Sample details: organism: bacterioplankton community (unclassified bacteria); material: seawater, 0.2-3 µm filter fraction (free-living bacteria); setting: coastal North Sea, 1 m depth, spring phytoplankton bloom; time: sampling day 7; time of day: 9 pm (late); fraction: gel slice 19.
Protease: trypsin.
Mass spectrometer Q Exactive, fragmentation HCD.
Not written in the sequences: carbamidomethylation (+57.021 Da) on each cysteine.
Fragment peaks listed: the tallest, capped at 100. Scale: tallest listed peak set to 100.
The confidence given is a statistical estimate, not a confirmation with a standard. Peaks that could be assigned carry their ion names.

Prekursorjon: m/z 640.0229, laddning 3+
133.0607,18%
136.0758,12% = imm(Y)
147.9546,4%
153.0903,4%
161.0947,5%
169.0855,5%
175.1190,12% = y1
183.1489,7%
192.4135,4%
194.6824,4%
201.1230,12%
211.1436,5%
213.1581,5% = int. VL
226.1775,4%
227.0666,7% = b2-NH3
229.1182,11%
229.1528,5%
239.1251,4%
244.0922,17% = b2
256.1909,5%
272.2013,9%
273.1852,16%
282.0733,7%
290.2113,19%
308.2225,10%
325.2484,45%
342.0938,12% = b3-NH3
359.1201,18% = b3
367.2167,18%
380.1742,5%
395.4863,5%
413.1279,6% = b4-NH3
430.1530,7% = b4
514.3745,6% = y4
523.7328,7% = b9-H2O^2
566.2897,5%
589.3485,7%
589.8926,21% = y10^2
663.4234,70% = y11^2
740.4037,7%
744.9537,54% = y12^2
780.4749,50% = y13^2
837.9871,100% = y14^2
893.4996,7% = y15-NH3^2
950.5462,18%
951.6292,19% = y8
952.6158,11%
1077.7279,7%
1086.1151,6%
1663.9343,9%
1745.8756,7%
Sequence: DQDAYFARPVLQLILR
Assignment confidence: 0.99
Modified residues: none | Theoretical neutral mass: 1917.0472 Da | Error: -0.2 ppm | Bonds covered: 8 of 15 | Precursor neutral mass: 1917.047 Da | Order not fixed by the main ion series: D1-Q2, A7-R8, P9-Q12